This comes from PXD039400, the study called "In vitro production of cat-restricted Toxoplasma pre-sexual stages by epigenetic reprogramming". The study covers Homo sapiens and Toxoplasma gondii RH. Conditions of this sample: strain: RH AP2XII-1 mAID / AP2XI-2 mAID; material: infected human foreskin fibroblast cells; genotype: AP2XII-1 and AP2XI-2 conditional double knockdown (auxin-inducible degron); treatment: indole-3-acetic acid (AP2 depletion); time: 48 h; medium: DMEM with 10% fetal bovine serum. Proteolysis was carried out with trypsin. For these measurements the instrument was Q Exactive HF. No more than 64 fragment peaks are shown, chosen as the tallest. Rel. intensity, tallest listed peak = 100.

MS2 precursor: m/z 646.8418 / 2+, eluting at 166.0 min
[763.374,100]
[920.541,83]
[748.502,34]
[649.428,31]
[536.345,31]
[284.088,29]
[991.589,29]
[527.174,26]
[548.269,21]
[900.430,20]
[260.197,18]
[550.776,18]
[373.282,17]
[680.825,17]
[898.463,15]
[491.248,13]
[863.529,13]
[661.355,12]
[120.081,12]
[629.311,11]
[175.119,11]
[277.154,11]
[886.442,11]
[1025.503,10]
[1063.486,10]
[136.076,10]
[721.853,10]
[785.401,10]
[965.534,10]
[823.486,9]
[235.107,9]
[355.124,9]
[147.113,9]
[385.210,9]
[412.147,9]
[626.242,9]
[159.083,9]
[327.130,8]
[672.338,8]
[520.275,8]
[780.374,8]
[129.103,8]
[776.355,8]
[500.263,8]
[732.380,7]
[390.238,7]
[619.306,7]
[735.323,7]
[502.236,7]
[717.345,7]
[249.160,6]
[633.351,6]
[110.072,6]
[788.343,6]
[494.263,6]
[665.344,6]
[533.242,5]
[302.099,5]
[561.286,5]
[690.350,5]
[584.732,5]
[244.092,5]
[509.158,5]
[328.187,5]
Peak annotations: 147.113 (y1), 260.197 (y2), 373.282 (y3), 536.345 (y4), 649.428 (y5), 748.502 (y6), 863.529 (y7), 920.541 (y8), 991.589 (y9), 302.099 (b3), 129.103 (y1-H2O), 284.088 (b3-H2O), 355.124 (b4-H2O), 412.147 (b5-H2O), 527.174 (b6-H2O), 626.242 (b7-H2O), 244.092 (internal-GDA), 249.160 (internal-LY-CO), 277.154 (internal-LY), 328.187 (internal-DVL), 385.210 (internal-GDVL), 390.238 (internal-LYI), 491.248 (internal-DVLY), 136.076 (imm Y)
Best hit: EGDAGDVLYILK (confident)
Modified residues: none; Share of listed intensity explained: 48%; Bond coverage: 9 of 11; Precursor neutral mass: 1291.669 Da; Order not fixed by the main ion series: E1-D3